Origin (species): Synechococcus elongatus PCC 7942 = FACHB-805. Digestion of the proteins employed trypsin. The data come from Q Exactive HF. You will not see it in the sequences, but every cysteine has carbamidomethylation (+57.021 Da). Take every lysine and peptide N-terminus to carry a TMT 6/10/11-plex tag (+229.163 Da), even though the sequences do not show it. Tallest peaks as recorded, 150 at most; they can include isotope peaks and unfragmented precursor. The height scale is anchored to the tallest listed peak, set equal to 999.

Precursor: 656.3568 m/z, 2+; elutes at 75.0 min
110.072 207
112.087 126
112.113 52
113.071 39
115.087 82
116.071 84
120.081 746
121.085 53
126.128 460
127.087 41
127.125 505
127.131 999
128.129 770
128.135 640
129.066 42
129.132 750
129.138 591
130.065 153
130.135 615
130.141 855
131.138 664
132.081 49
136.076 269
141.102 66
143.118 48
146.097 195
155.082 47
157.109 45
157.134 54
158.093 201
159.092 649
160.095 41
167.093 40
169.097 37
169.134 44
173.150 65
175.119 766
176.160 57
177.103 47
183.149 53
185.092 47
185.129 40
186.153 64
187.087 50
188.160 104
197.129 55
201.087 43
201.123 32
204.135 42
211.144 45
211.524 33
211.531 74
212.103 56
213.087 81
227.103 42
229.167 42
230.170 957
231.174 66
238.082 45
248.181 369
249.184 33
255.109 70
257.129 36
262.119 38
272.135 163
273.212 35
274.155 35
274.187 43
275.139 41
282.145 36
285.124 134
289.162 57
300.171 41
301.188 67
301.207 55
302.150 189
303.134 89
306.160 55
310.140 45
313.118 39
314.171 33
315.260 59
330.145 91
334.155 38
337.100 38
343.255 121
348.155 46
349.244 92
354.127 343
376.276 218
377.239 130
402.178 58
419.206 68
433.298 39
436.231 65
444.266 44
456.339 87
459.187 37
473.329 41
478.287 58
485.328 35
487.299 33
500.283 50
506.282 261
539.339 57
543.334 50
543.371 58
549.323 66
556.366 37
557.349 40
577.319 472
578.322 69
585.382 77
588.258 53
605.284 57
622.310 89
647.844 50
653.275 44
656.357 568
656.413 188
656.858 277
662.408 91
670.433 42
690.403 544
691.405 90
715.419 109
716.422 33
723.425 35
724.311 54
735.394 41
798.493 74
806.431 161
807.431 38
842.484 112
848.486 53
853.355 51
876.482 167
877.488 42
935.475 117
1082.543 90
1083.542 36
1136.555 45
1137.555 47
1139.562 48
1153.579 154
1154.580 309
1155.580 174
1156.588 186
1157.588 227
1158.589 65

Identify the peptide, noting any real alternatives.
* FEAIWFNR, 99%

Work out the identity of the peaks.
- Imm-R-NH3, 112.09
- Imm-F, 120.08
- Imm-F 13C, 121.09
- reporter ion, 126.13
- reporter ion, 127.13
- reporter ion, 127.13
- reporter ion, 128.13
- reporter ion, 128.14
- reporter ion, 129.13
- reporter ion, 129.14
- reporter ion, 130.14
- reporter ion, 130.14
- reporter ion, 131.14
- y1-H2O, 157.11
- y1-NH3, 158.09
- Imm-W, 159.09
- Imm-W 13C, 160.10
- y1, 175.12
- tag ion, 230.17
- tag ion 13C, 231.17
- y2-NH3, 272.14
- y2, 289.16
- internal EAI, 314.17
- a1, 349.24
- b1, 377.24
- y3-NH3, 419.21
- y3, 436.23
- a2, 478.29
- b2, 506.28
- a3, 549.32
- b3, 577.32
- b3 13C, 578.32
- y4-NH3, 605.28
- y4, 622.31
- precursor-NH3++, 647.84
- precursor++, 656.36
- precursor++ 13C, 656.86
- a4, 662.41
- b4, 690.40
- b4 13C, 691.41
- y5, 735.39
- y6, 806.43
- y6 13C, 807.43
- a5, 848.49
- b5, 876.48
- b5 13C, 877.49
- y7, 935.48

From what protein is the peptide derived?
DNA-binding dual master transcriptional regulator RpaA (rpaA, Q31S42), residues 148 to 155.

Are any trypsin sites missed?
The peptide contains none.

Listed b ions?
b1, b2, b3, b4 and b5.

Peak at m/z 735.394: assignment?
m/z 735.394 is identified as y5, representing the last 5 residues (IWFNR), charge 1+.